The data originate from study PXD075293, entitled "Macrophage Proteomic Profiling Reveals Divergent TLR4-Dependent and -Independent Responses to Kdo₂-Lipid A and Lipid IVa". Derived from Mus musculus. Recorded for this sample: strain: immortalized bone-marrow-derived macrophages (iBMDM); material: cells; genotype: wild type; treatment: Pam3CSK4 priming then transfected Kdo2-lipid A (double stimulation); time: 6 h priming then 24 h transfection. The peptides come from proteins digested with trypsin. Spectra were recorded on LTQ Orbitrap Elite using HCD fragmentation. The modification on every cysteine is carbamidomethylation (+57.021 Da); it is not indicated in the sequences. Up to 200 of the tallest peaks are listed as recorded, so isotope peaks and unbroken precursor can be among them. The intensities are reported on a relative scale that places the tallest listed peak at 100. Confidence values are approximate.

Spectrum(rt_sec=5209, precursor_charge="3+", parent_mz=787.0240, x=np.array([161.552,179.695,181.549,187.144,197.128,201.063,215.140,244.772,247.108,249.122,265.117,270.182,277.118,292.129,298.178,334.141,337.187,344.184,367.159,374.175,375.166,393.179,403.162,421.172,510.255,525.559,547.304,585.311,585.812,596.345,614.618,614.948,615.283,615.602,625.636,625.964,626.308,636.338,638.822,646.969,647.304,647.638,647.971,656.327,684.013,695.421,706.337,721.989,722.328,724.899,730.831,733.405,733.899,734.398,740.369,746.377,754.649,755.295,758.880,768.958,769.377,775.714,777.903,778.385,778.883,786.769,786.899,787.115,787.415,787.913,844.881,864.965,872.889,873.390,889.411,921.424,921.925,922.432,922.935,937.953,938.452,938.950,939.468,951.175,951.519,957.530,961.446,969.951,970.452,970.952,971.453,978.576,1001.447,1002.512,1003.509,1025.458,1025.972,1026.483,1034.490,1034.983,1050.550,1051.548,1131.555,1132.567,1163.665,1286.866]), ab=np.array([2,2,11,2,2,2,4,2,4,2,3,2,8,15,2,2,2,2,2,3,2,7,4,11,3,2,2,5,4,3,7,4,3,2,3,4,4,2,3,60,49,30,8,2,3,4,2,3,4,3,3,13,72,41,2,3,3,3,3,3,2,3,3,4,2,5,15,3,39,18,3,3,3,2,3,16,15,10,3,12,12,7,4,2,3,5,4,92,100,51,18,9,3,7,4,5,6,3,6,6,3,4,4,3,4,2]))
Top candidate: SGFEPPGDIEFEDYTQPM[Oxidation]KR
How sure: probable, 90%
Other candidates: none found
Formula: C104H151N25O36S
Calculated mass: 2358.0474 Da
Intensity explained: 40%
Backbone bonds with an ion: 6 of 19
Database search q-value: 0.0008
From protein: Formin-binding protein 1 (Fnbp1, Q80TY0)
Protein positions: 274-293
Residues the ladder does not order: S1-F3, G7-D13, Y14-Q16, P17-R20
Marked peaks: b3 (292.129); internal GFE (334.141); internal PPGD (367.159); a4 (393.179); b4-H2O (403.162); b4 (421.172); y4 (547.304); y14^2 (872.889); y14^2 13C (873.390); y15^2 (921.424); y15^2 13C (921.925); y15^2 13C2 (922.432); y15^2 13C3 (922.935); y16-CH4SO^2 (937.953); y16-CH4SO^2 13C (938.452); y16-CH4SO^2 13C2 (938.950); y7 (939.468); y16-NH3^2 (961.446); y16^2 (969.951); y16^2 13C (970.452); y16^2 13C2 (970.952); y16^2 13C3 (971.453); y17-H2O^2 (1025.458)